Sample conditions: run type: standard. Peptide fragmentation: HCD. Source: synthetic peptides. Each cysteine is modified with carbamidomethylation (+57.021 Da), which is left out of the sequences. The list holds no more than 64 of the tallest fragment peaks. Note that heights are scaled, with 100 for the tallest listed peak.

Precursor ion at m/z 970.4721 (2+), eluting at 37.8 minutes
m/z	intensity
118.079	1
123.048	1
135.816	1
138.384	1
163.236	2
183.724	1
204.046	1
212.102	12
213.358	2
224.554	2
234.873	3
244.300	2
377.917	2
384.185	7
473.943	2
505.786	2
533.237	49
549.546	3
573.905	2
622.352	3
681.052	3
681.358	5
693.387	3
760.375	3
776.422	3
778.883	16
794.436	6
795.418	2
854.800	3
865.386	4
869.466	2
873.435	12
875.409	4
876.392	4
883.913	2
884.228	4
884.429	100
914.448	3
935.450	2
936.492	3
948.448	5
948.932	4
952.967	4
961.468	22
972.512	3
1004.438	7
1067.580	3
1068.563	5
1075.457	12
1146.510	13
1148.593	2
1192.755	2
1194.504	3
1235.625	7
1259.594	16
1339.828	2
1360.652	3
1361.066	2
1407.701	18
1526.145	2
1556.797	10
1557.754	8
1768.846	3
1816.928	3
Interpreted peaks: 533.24 (y4); 760.38 (y6); 875.41 (y7); 1004.44 (y8); 1075.46 (y9); 1146.51 (y10); 1259.59 (y11); 778.88 (y14^2+); 884.43 (y16^2+); 384.19 (b4); 681.36 (b7); 794.44 (b8); 1407.70 (b14); 776.42 (b8-18); 961.47 (precursor-18^2+); 212.10 (internal-PN); 622.35 (internal-PNPSLL)
Proposed sequence: ATPNPSLLAAEDQVPCEK
Match probability: 0.99
Modified residues: only the fixed ones
Theoretical neutral mass: 1938.9357 Da
Intensity explained: 66%
Precursor neutral mass: 1938.930 Da
Order not fixed by the main ion series: A1-T2, P3-N4, P5-L7, Q13-V14, P15-K18